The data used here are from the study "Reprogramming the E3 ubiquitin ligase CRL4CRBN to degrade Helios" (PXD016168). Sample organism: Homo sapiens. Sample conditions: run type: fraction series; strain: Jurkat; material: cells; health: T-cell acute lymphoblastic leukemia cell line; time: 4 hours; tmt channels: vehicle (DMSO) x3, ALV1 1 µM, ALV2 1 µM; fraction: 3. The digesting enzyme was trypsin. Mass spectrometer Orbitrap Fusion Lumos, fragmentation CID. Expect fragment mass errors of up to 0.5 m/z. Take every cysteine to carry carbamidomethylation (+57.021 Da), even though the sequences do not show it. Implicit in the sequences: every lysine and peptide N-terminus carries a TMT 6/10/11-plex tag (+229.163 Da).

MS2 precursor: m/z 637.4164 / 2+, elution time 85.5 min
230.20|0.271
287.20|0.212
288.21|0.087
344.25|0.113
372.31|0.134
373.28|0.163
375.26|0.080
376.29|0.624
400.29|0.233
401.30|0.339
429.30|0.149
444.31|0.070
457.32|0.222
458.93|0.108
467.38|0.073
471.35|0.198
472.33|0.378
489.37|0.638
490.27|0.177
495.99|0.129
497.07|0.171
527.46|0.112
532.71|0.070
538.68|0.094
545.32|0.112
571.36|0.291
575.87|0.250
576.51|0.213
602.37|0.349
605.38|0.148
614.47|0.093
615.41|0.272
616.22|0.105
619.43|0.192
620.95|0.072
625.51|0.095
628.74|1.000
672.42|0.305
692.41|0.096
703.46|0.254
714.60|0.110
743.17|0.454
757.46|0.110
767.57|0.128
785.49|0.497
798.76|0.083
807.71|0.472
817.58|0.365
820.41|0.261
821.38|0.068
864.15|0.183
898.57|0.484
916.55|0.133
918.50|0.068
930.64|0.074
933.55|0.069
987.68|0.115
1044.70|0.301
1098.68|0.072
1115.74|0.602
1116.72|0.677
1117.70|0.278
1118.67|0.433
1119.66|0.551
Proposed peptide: GGLNTILK (prob. 99%)
Modifications: only the fixed ones; Molecular formula: C52[13C]8H106N12[15N]2O15; Calculated monoisotopic mass: 1272.8171 Da; Precursor mass error: +0.9 ppm; Cleavages seen: 7 of 7; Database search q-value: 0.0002; Residues the ladder does not order: none
Labelled peaks:
m/z 628.74: prec-H2O++
m/z 489.37: y2
m/z 376.29: y1
m/z 785.49: b6
m/z 898.57: b7
m/z 472.33: y2-NH3
m/z 817.58: y5
m/z 602.37: y3
m/z 672.42: b5
m/z 571.36: b4
m/z 703.46: y4
m/z 457.32: b3
m/z 287.20: b1
m/z 471.35: y2-H2O
m/z 490.27: y2 isotope
m/z 429.30: a3
m/z 767.57: b6-H2O
m/z 987.68: y7
m/z 344.25: b2
m/z 757.46: a6
m/z 930.64: y6